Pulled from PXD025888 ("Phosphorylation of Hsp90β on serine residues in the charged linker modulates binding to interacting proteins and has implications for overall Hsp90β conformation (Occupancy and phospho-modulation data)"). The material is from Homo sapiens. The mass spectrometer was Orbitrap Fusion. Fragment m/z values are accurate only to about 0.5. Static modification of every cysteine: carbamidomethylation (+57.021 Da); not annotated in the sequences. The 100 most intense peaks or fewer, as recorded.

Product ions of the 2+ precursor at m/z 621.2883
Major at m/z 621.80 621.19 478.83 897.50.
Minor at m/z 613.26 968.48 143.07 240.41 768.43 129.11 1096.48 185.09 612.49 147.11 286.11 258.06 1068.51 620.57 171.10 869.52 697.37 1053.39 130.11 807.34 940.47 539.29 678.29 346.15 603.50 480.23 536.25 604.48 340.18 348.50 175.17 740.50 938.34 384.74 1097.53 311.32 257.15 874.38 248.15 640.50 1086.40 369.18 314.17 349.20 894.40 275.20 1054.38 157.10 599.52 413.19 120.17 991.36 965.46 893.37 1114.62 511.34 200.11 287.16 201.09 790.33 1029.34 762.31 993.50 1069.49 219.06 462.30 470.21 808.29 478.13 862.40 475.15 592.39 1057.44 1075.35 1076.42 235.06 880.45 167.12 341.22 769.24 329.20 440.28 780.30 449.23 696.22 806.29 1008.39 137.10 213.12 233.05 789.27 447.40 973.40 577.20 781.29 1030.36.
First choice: GLDMETDR(+10)ER(+10), 99%
Precursor error: -0.0 ppm | Intensity explained: 25% | Cleavages seen: 7 of 9 | Taxon: Homo sapiens | Neutral mass: 1240.562 Da | Order not shown by the fragments: G1-L2, T6-D7
Labelled peaks: y1 at 185.09, y2 at 314.17, y3 at 480.23, y5 at 696.22, y6^2 at 413.19, y7^2 at 478.83, y8^2 at 536.25, b2 at 171.10, b3 at 286.11, b7 at 762.31, b9 at 1057.44, y1-18 at 167.12, y3-18 at 462.30, y4-18 at 577.20, y5-18 at 678.29, y6-18 at 807.34, y7-18 at 938.34, y8-18 at 1053.39, a2 at 143.07, a3 at 258.06, precursor-18^2 at 612.49, precursor-17^2 at 613.26, y6-18+i at 808.29